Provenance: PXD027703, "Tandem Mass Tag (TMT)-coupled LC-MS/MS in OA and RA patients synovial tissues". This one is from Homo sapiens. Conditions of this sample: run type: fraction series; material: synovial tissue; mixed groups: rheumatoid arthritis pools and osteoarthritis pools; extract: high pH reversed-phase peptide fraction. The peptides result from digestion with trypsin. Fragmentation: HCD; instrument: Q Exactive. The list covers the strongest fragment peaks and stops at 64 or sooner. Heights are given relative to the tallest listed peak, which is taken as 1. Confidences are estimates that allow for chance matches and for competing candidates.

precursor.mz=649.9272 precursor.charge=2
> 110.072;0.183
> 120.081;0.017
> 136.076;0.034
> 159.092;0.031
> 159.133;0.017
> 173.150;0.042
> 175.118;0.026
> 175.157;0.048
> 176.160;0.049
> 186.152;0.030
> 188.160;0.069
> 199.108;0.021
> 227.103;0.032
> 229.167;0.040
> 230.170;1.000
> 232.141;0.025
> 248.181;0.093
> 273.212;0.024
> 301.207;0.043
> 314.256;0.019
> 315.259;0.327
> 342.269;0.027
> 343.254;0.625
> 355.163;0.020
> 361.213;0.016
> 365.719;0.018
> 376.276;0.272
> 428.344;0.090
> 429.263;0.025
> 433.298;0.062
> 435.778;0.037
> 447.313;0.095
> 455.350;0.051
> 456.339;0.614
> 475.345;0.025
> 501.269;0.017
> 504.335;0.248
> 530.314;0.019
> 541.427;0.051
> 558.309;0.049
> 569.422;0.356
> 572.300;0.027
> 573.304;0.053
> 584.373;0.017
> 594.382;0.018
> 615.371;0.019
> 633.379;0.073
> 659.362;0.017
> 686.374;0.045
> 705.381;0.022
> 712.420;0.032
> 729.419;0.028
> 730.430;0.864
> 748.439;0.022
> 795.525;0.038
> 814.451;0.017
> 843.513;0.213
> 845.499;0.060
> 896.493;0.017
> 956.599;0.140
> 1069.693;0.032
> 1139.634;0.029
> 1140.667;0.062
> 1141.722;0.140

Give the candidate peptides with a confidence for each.
[TMT6plex]-IILPEGAK[TMT6plex] (secure, 99%)

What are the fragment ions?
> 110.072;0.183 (?)
> 120.081;0.017 (?)
> 136.076;0.034 (?)
> 159.092;0.031 (?)
> 159.133;0.017 (?)
> 173.150;0.042 (?)
> 175.118;0.026 (?)
> 175.157;0.048 (?)
> 176.160;0.049 (?)
> 186.152;0.030 (?)
> 188.160;0.069 (?)
> 199.108;0.021 (internal PE-CO)
> 227.103;0.032 (internal PE)
> 229.167;0.040 (?)
> 230.170;1.000 (intact tag)
> 232.141;0.025 (?)
> 248.181;0.093 (?)
> 273.212;0.024 (?)
> 301.207;0.043 (?)
> 314.256;0.019 (?)
> 315.259;0.327 (a1)
> 342.269;0.027 (?)
> 343.254;0.625 (b1)
> 355.163;0.020 (internal PEGA)
> 361.213;0.016 (?)
> 365.719;0.018 (y5++)
> 376.276;0.272 (y1)
> 428.344;0.090 (a2)
> 429.263;0.025 (?)
> 433.298;0.062 (?)
> 435.778;0.037 (?)
> 447.313;0.095 (y2)
> 455.350;0.051 (?)
> 456.339;0.614 (b2)
> 475.345;0.025 (?)
> 501.269;0.017 (?)
> 504.335;0.248 (y3)
> 530.314;0.019 (?)
> 541.427;0.051 (a3)
> 558.309;0.049 (?)
> 569.422;0.356 (b3)
> 572.300;0.027 (?)
> 573.304;0.053 (?)
> 584.373;0.017 (?)
> 594.382;0.018 (?)
> 615.371;0.019 (y4-H2O)
> 633.379;0.073 (y4)
> 659.362;0.017 (?)
> 686.374;0.045 (?)
> 705.381;0.022 (?)
> 712.420;0.032 (y5-H2O)
> 729.419;0.028 (?)
> 730.430;0.864 (y5)
> 748.439;0.022 (?)
> 795.525;0.038 (b5)
> 814.451;0.017 (?)
> 843.513;0.213 (y6)
> 845.499;0.060 (?)
> 896.493;0.017 (?)
> 956.599;0.140 (y7)
> 1069.693;0.032 (?)
> 1139.634;0.029 (?)
> 1140.667;0.062 (?)
> 1141.722;0.140 (?)